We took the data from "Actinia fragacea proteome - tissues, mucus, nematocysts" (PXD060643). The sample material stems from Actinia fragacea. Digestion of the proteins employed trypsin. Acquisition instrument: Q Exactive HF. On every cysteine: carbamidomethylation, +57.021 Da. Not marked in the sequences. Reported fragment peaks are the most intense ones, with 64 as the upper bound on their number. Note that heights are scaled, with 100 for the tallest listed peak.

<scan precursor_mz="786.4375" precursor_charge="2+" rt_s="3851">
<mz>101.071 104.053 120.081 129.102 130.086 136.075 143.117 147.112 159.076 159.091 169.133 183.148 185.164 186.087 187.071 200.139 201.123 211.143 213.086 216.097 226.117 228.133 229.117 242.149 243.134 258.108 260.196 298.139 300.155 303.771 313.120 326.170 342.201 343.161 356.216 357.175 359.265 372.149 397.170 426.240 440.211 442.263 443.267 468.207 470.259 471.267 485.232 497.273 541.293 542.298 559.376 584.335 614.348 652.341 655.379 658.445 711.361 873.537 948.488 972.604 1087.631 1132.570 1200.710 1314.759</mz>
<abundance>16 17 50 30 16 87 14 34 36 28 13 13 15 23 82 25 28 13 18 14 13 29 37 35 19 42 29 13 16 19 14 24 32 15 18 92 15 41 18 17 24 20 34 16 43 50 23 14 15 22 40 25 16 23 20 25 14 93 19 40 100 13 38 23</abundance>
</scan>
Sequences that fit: {"DAANLDVSQVSLVLK": "confident, 99%"}
Molecular formula: C68H118N18O24 | Matched intensity: 40% | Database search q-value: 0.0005
Peak identities: 101.07: imm. Q | 129.10: y1-18 | 130.09: y1-17 | 147.11: y1 | 159.08: a2 | 187.07: b2 | 258.11: b3 | 260.20: y2 | 343.16: internal-NLD | 359.27: y3 | 372.15: b4 | 468.21: b5-17 | 485.23: b5 | 559.38: y5 | 658.45: y6 | 873.54: y8 | 972.60: y9 | 1087.63: y10 | 1200.71: y11 | 1314.76: y12